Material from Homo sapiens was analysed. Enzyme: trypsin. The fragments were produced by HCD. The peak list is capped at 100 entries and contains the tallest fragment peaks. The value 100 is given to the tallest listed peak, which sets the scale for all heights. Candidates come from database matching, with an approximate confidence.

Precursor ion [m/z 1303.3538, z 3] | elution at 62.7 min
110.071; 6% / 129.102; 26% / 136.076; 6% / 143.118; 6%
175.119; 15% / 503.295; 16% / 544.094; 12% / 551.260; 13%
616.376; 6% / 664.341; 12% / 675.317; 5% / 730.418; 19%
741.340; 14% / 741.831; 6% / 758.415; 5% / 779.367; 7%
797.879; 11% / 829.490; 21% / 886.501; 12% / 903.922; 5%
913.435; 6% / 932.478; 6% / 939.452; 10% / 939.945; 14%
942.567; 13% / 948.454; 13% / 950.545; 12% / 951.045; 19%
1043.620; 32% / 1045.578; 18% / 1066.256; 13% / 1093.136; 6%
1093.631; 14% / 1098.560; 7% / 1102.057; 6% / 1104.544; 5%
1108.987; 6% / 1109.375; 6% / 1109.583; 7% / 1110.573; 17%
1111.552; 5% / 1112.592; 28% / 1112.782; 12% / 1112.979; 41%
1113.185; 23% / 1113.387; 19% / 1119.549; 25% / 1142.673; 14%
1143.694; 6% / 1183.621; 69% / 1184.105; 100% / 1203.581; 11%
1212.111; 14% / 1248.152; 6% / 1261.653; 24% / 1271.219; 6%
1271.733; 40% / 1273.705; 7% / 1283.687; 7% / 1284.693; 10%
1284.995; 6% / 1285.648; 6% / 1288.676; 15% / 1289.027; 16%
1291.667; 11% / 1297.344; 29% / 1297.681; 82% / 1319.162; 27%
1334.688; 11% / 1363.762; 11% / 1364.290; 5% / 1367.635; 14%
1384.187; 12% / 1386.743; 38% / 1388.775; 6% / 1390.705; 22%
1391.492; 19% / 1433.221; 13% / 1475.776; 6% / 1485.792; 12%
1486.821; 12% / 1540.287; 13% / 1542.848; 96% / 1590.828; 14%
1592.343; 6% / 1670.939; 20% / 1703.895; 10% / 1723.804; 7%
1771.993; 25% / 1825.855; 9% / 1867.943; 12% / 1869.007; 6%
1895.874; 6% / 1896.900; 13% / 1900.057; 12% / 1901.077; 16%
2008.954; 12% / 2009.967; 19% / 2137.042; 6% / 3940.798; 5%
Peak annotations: y1 +R (175.12) | y4 +LTN (503.30) | y5 +I (616.38) | y6 +N (730.42) | y7 +V (829.49) | y8 +I (942.57) | y9 +T (1043.62) | y10 +V (1142.67) | y11 +E (1271.73) | y12 +D (1386.74) | y14 +GV (1542.85) | y15 +K (1670.94) | y16 +T (1771.99) | y16++ (886.50) | y17 +K (1900.06) | y17++ (950.55) | y20++ +TAI (1093.14) | y23++ +NIE (1271.22) | b12 (1367.64) | b13++ +N (741.34) | b14++ +I (797.88) | b15 +E (1723.80) | b17 +TA (1895.87) | b17++ (948.45) | b18 +I (2008.95) | b19 +K (2137.04) | b20++ +T (1119.55) | b21++ +K (1183.62) | b22++ +G (1212.11) | b23++ +V (1261.65) | b24++ +D (1319.16) | b26++ +EV (1433.22) | b28++ +TI (1540.29) | b12-H2O++ (675.32) | b16-H2O++ (903.92) | b17-H2O++ (939.45) | b17-NH3++ (939.95) | b22-NH3++ (1203.58) | prec-H2O+++ (1297.34) | prec-NH3+++ (1297.68) | imm Y (136.08) | y17++ isotope (951.05) | y20++ isotope (1093.63) | b18 isotope (2009.97)
Assignment: AYTNFDAERDALNIETAIKTKGVDEVTIVNILTNR
Probability: 99%
Not ruled out: none close
PTMs: none; Chemical formula: C170H279N47O58; Precursor error: +1.8 ppm; Explained intensity: 55%; Bonds covered: 20 of 34; Organism: Homo sapiens; Observed mass: 3907.040 Da; Order not fixed by the main ion series: A1-L12, T16-A17, L32-N34